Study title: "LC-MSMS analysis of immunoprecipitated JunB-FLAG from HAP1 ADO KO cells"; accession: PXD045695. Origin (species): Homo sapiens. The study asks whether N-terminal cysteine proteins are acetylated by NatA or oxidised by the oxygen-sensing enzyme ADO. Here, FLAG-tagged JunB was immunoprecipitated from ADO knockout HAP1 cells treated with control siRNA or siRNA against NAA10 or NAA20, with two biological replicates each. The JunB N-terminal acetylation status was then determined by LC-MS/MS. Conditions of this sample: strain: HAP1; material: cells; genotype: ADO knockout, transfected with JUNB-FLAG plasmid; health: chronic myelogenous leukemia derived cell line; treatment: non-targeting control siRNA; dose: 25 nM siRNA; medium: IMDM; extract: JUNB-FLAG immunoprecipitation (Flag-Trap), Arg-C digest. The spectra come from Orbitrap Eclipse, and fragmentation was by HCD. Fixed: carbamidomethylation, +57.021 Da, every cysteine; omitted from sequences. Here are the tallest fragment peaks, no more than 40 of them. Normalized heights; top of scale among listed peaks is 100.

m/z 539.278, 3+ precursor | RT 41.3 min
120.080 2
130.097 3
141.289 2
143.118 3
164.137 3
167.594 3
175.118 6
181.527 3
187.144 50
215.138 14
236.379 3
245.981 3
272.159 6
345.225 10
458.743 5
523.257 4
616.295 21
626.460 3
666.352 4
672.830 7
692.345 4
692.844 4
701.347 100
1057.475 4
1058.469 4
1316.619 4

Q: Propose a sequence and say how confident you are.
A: TLGLGEEWRGGDVAR
How sure: 0.99

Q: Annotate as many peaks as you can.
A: 701.347: y13^2 | 187.144: a2 | 616.295: y11^2 | 215.138: b2 | 345.225: y3 | 672.830: y12^2 | 175.118: y1 | 272.159: b3 | 458.743: y8^2 | 523.257: y9^2 | 692.844: y13-NH3^2 | 692.345: y13-H2O^2

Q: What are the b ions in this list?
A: b2 and b3.

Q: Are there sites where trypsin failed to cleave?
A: 1 altogether: after R9.